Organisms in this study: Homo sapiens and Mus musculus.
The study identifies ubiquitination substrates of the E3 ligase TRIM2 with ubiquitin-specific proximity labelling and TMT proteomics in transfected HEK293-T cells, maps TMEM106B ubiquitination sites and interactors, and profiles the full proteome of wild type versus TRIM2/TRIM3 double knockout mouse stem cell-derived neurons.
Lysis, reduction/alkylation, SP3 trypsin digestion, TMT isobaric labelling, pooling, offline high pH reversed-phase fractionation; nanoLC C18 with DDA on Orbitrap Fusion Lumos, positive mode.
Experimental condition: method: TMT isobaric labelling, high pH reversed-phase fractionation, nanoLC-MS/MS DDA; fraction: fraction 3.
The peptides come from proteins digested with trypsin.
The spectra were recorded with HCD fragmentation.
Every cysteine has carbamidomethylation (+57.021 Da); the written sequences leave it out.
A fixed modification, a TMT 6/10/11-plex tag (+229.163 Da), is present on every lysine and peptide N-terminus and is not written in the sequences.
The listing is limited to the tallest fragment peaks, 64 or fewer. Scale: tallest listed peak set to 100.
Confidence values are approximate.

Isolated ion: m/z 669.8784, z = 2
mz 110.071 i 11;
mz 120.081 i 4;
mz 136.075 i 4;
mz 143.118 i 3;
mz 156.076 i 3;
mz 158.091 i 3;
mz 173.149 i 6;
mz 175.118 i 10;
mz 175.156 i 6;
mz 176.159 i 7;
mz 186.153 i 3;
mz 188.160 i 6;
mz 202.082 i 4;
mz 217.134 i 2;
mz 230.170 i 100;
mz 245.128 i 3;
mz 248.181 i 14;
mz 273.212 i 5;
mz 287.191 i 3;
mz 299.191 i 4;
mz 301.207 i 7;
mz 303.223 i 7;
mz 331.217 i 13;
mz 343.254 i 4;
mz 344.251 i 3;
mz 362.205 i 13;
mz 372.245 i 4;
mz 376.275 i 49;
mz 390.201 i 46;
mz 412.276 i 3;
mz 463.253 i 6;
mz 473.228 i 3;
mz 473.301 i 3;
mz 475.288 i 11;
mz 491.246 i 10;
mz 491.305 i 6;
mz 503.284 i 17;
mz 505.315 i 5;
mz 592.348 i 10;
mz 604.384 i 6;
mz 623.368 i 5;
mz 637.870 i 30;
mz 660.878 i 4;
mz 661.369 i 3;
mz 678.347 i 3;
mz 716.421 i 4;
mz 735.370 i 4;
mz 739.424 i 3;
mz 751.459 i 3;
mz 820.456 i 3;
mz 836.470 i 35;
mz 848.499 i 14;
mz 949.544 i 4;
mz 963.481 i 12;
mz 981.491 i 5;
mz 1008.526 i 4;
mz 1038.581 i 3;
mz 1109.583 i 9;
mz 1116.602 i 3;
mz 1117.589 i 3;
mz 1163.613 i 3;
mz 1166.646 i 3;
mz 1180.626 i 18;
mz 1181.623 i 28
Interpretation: TCPFLDK
Estimated confidence: near certain
Other candidates: none
Modified residues: only the fixed ones; Formula: C55[13C]8H101N11[15N]2O16S; Mass error: +0.3 ppm; Share of listed intensity explained: 39%; Backbone bonds with an ion: 6 of 6; Observed mass: 1337.742 Da; Order not fixed by the main ion series: none
Peaks accounted for: 230.170 tag ion | 376.275 y1 | 848.499 y5 | 331.217 b1 | 963.481 b6 | 491.246 b2 | 303.223 a1 | 463.253 a2 | 604.384 y3 | 491.305 y2 | 1008.526 y6 | 735.370 b4 | 660.878 p-H2O^2+ | 120.081 Imm-F | 661.369 p-NH3^2+ | 751.459 y4